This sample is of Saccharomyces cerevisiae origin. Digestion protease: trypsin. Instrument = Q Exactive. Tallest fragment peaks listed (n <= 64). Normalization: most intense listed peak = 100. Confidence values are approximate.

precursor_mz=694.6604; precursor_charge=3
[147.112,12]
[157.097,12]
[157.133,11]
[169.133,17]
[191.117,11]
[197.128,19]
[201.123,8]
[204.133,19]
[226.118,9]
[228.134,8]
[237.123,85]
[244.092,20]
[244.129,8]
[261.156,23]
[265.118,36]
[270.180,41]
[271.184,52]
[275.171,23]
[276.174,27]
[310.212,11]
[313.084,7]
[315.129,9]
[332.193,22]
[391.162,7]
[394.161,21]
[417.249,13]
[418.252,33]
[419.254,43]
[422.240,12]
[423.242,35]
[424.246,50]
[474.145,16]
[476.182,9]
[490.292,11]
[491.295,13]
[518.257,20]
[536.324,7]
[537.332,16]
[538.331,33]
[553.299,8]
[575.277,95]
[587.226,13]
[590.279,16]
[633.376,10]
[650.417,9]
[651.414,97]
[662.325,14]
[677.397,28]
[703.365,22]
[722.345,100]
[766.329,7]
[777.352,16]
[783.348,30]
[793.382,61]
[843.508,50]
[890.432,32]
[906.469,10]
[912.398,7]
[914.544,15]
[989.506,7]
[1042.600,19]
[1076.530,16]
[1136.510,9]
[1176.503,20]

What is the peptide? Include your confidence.
  TYEPVLNEDDLAFGGEANK (prob. 0.99)

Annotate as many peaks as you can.
* 147.112 = y1
* 237.123 = a2
* 244.092 = GGE internal
* 244.129 = y2-NH3
* 261.156 = y2
* 265.118 = b2
* 310.212 = PVL internal
* 315.129 = EAN internal
* 332.193 = y3
* 391.162 = FGGE internal
* 394.161 = b3
* 474.145 = NEDD internal
* 518.257 = y5
* 553.299 = PVLNE internal
* 575.277 = y6
* 590.279 = b5
* 703.365 = b6
* 722.345 = y7
* 793.382 = y8
* 906.469 = y9
* 1136.510 = y11
* 1176.503 = b10

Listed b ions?
b2, b3, b5, b6 and b10.

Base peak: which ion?
The m/z 722.345 peak is y7, meaning the last 7 residues (FGGEANK), charge 1+.